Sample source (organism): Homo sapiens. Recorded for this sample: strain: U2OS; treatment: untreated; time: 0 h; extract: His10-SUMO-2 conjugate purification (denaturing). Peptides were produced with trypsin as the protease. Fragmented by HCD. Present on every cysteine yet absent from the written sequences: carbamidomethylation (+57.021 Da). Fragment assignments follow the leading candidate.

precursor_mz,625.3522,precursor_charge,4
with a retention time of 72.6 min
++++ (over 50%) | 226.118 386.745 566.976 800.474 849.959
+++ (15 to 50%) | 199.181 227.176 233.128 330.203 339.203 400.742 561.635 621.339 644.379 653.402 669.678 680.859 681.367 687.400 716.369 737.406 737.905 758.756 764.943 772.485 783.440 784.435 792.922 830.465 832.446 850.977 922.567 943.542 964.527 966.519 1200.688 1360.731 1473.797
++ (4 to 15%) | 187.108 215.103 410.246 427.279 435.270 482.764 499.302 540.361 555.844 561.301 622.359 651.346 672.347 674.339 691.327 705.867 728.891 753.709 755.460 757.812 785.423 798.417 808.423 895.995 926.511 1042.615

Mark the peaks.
{"internal LPQ": 339.203, "b_6 2+": 400.742, "b_3-NH3": 410.246, "b_3": 427.279, "y_14 3+": 566.976, "y_5": 644.379, "y_11-NH3 2+": 672.347, "y_11 2+": 680.859, "b_5": 687.400, "b_12 2+": 728.891, "y_12 2+": 737.406, "y_12 2+ isotope": 737.905, "a_6": 772.485, "b_6-NH3": 783.440, "y_13-NH3 2+": 792.922, "b_6": 800.474, "y_6": 830.465, "y_14 2+": 849.959, "y_7-NH3": 926.511, "y_7": 943.542, "y_8": 1042.615, "y_10": 1200.688, "y_11": 1360.731, "y_12": 1473.797}

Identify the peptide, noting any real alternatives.
[+43.0058]-RVKPYLPQICGTVLWRLNNK
P(correct): 99%

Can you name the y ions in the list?
y5, y6, y7, y8, y10, y11, y12 and y14.